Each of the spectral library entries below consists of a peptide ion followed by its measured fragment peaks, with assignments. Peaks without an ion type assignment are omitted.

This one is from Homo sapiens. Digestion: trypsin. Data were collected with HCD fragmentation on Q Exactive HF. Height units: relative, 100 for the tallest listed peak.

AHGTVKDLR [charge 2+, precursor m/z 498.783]
{158.093, 5.3} (y1-NH3+)
{175.119, 19.9} (y1+)
{181.108, 35.1} (a2+)
{191.092, 2.8} (b2-H2O+)
{201.123, 2.8} (int. TV)
{209.103, 100.0} (b2+)
{248.114, 1.7} (b3-H2O+)
{266.124, 7.9} (b3+)
{385.728, 2.2} (y7-H2O++)
{463.264, 14.5} (y8++)
{770.452, 15.8} (y7-H2O+)
{771.440, 23.6} (y7-NH3+)
{788.463, 98.3} (y7+)
Confidence in the match: 0.85

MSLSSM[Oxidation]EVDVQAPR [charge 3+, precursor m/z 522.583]
{158.092, 15.8} (y1-NH3+)
{175.119, 71.9} (y1+)
{219.079, 13.9} (b2+)
{255.145, 32.8} (y2-NH3+)
{272.171, 23.9} (y2+)
{326.179, 11.6} (y3-NH3+)
{343.163, 11.5} (int. DVQ)
{343.207, 28.4} (y3+)
{453.255, 22.0} (y4-H2O+)
{454.241, 11.5} (y4-NH3+)
{471.264, 45.1} (y4+)
{488.216, 12.6} (b5-H2O+)
{570.337, 36.5} (y5+)
{685.364, 100.0} (y6+)
Confidence in the match: 0.98

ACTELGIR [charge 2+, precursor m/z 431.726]
{147.059, 35.7} (a2+)
{158.092, 19.3} (y1-NH3+)
{171.112, 7.7} (int. LG)
{175.054, 16.5} (b2+)
{175.119, 55.8} (y1+)
{203.103, 25.5} (int. TE-CO)
{213.087, 13.8} (int. TE-H2O)
{231.098, 20.7} (int. TE)
{258.091, 5.7} (b3-H2O+)
{271.177, 6.9} (y2-NH3+)
{276.101, 3.3} (b3+)
{288.202, 6.0} (y2+)
{328.197, 11.6} (y3-NH3+)
{335.699, 3.8} (y6-H2O++)
{345.224, 65.9} (y3+)
{401.206, 3.4} (int. TELG)
{441.281, 10.1} (y4-NH3+)
{458.308, 100.0} (y4+)
{569.340, 13.3} (y5-H2O+)
{587.351, 48.8} (y5+)
{688.399, 47.2} (y6+)
{773.395, 3.5} (y7-H2O+)
{791.406, 18.8} (y7+)
Confidence in the match: 0.99

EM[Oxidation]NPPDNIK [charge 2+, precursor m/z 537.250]
{147.113, 22.1} (y1+)
{213.087, 22.8} (b2-CH4SO+)
{259.075, 47.2} (b2-H2O+)
{277.085, 17.2} (b2+)
{310.140, 7.0} (int. PPD)
{327.130, 21.1} (b3-CH4SO+)
{342.191, 15.0} (y6++)
{357.215, 4.3} (y3-NH3+)
{373.116, 16.3} (b3-H2O+)
{374.240, 11.5} (y3+)
{424.183, 15.6} (b4-CH4SO+)
{440.213, 4.6} (int. PDNI)
{489.267, 8.6} (y4+)
{586.321, 57.5} (y5+)
{665.355, 11.0} (y6-H2O+)
{666.349, 10.0} (y6-NH3+)
{683.374, 100.0} (y6+)
{780.385, 7.5} (y7-NH3+)
{797.419, 16.9} (y7+)
Confidence in the match: 0.99